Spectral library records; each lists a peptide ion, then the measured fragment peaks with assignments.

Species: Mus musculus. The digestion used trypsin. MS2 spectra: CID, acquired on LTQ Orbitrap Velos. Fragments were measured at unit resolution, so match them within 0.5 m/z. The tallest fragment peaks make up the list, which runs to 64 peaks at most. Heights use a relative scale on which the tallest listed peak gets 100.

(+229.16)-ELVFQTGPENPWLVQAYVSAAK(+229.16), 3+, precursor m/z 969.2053
376.3	13 [y1+]
447.2	27 [y2+]
448.3	5 [y2+ 13C]
518.3	10 [y3+]
519.4	5
571.5	8 [b3+]
605.4	29 [y4+]
606.5	7 [y4+ 13C]
704.4	11 [y5+]
705.6	9
800.8	5
801.5	11
814.7	6
860.7	10
867.5	18 [y6+]
868.5	10 [y6+ 13C]
871.1	14 [b13++]
912.1	6
920.7	27 [b14++]
921.5	7
935.4	6
938.7	16 [y7+]
947.4	7 [b6+]
948.5	5 [b6+ 13C]
952.9	8
955.9	6
957.7	10
1004.6	9 [b7+]
1020.3	100 [b16++]
1021.0	27
1021.7	11
1026.5	7
1066.4	5
1067.5	5
1071.4	5
1093.0	5
1101.3	12
1102.1	46 [b17++]
1103.2	6
1135.9	6
1142.5	5
1151.3	95 [b18++]
1152.0	27
1153.1	10
1165.6	5 [y9+]
1186.0	10
1186.8	9
1195.1	22 [b19++]
1201.2	6
1210.0	5
1212.6	8 [b9-H2O+]
1221.4	45 [b20-H2O++]
1222.3	13
1230.5	17 [b9+ or b20++]
1231.6	5
1257.6	10
1259.0	5
1266.1	82 [b21++]
1267.3	8
1344.7	12 [b10+]
1345.7	15
1740.8	7 [b13+]
1839.8	6
1840.8	15
How sure: 0.99

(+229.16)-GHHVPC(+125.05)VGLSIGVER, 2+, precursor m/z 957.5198
358.3	7
424.3	8 [b2+]
471.4	5
507.4	22
533.4	7 [a3+]
542.5	8
561.4	30 [b3+]
632.4	10 [a4+]
643.4	11 [y6-NH3+ or b4-NH3+]
660.4	37 [y6+ or b4+]
661.3	8
723.4	9
738.6	10
756.4	15 [y7-NH3+ or b12++]
768.5	7
822.5	6
873.4	5
878.3	10
879.2	10
880.3	12
885.9	5
893.5	15
894.7	6
897.6	6
898.8	5
914.5	22
915.4	9
925.6	5
926.5	6
927.5	9
933.5	5
934.8	22
936.1	22
937.1	6
939.5	9
940.5	16
941.6	12
948.7	19 [p-H2O++]
949.6	5
964.3	5
1021.5	19
1157.4	5
1158.5	27
1191.7	7
1254.6	100 [y11+]
1255.6	22 [y11+ 13C]
1256.6	17
1271.7	10
1353.7	13 [y12+]
1354.6	6 [y12+ 13C]
1356.8	5
1357.8	5
1372.7	6
1407.7	19
1443.7	8
1490.7	11 [y13+]
1556.7	8
1576.9	6
1739.8	7 [b14+]
1756.0	7
1756.8	10
1757.8	7
1758.8	9
1759.9	11
How sure: 0.99

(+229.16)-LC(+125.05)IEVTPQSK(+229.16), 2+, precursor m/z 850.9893
343.2	15 [b1+]
376.3	13 [y1+]
463.3	18 [y2+]
544.3	11
545.2	9
571.3	26 [b2+]
576.0	15
656.4	9 [a3+]
657.4	11
658.3	9
684.4	15 [b3+]
688.4	100 [y4+]
689.5	17 [y4+ 13C]
765.6	10
771.5	12
773.5	12
787.6	9
789.5	52 [y5+]
790.5	9 [y5+ 13C]
791.7	9
793.7	15
801.9	15
806.4	8
813.4	65 [b4+]
814.7	24
815.5	10
818.7	23
819.8	28
821.6	15
827.5	9
828.2	10
829.1	62
830.3	80
831.3	12
833.2	17
835.9	41
836.5	86
839.3	8
840.2	12
841.7	27
842.7	19
843.5	9
888.6	29 [y6+]
896.4	10
912.5	47 [b5+]
913.4	10 [b5+ 13C]
931.7	13
968.3	9
969.5	17
1013.5	66 [b6+]
1014.6	18 [b6+ 13C]
1017.6	32 [y7+]
1043.5	15
1044.6	20
1101.9	9
1130.7	15 [y8+]
1131.7	9 [y8+ 13C]
1358.6	39 [y9+]
1471.7	11
1542.7	11
1543.8	24
1544.7	18
1545.8	26
1546.7	14
How sure: 0.99

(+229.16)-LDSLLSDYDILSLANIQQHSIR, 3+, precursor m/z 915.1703
376.3	21
458.3	21 [b2+]
481.1	19
512.3	30 [y4+]
626.5	26 [b9++]
640.3	20 [y5+]
658.4	23 [b4+]
682.9	57
690.6	21 [y12++]
720.0	20
721.0	21
739.5	26 [b11++]
749.3	18
768.4	72 [y6+]
769.5	30 [y6+ 13C]
771.4	80 [b5+]
772.5	22 [b5+ 13C]
773.8	22
778.3	25
779.1	23
783.2	23 [b12++]
784.4	25
817.5	39
830.6	36 [b13-H2O++]
856.5	17
858.5	30 [b6+]
872.2	43
873.5	19
881.5	27 [y7+]
882.6	19 [y7+ 13C]
888.6	23
894.1	46
895.7	20
897.5	31
900.5	39
903.9	22
906.6	27
973.5	41 [b7+]
974.6	19 [b7+ 13C]
988.7	51 [b16++]
995.5	69 [y8+]
996.5	42 [y8+ 13C]
1013.7	19
1066.5	86 [y9+]
1067.5	58 [y9+ 13C]
1081.6	20
1135.3	18
1144.3	34
1179.6	27 [y10+]
1180.6	30
1185.2	25 [b19++]
1228.7	21 [b20++]
1251.5	100 [b9+]
1252.6	91 [b9+ 13C]
1266.6	49 [y11+]
1267.5	43 [y11+ 13C]
1276.6	23 [b21-NH3++ or b21-H2O++]
1285.6	23 [b21++]
1294.9	20
1364.8	43 [b10+]
1365.8	45 [b10+ 13C]
1477.7	19 [b11+]
1546.7	18
1547.6	18
How sure: 0.99

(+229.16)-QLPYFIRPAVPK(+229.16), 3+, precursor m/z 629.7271
230.2	11
358.1	24 [b1+]
376.3	12 [y1+]
440.7	9
443.4	9 [a2+]
471.3	26 [b2+]
472.2	14
473.3	51 [y2+]
474.3	15 [y2+ 13C]
504.7	12
505.4	10 [y7++]
561.1	21
572.4	10 [y3+]
573.5	10
574.6	77 [b7++]
575.4	9
580.5	8
587.0	12
592.2	10
596.4	24
598.4	8
601.2	10
602.3	9
605.7	13
609.3	9
610.3	11
612.3	11
615.0	13
620.4	14
621.5	19
624.2	20
639.7	18
660.8	18
669.1	15
671.3	12
672.1	10
677.5	15
687.3	9
691.5	8
692.9	23
694.1	27
705.6	10
707.8	9
708.8	28
709.5	65
731.4	10 [b4+]
732.4	10
740.4	44 [y5+]
741.5	21 [y5+ 13C]
749.6	8
758.7	9
764.0	8
765.8	51 [y11++]
766.5	10
777.7	10
829.8	23
852.7	57
858.2	9
865.8	100
866.8	89
867.6	60
878.5	11 [b5+]
879.5	16
991.5	8 [b6+]
How sure: 0.99